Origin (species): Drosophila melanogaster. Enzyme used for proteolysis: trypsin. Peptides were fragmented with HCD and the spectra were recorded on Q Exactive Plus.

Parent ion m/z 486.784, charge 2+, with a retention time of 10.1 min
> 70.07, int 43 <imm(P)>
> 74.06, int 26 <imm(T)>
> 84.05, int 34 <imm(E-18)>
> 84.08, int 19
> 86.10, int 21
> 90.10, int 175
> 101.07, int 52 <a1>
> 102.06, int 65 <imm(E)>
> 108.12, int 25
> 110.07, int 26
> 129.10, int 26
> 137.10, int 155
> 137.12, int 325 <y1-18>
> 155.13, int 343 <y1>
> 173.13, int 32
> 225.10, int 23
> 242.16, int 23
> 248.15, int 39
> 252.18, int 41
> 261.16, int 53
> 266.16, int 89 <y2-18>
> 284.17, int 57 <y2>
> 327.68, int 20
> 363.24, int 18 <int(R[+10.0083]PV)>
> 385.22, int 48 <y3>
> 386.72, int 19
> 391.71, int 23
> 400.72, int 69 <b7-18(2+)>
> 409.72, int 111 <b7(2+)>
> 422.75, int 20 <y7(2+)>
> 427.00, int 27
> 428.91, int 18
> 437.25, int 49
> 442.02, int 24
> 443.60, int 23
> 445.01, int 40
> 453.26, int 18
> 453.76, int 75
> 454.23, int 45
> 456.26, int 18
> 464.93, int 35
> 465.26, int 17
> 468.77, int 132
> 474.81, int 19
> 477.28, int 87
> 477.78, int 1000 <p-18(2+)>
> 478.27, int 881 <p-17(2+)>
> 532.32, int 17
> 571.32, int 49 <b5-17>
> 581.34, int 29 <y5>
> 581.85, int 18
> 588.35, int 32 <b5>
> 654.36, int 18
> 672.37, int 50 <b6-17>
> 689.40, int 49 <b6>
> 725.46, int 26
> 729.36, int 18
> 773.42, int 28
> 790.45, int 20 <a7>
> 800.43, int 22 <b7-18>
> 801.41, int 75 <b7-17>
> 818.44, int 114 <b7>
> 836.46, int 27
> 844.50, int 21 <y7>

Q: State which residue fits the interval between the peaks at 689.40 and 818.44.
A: The interval measures 129.04 and matches glutamate (E), residue mass 129.04.

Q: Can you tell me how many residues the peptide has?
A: Number of residues: 8.

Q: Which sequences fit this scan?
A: QPR[+10.0083]PVTEK[+8.0142], near certain

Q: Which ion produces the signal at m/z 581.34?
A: The ion at m/z 581.34 is y5, corresponding to the last 5 residues (PVTEK), charge 1+.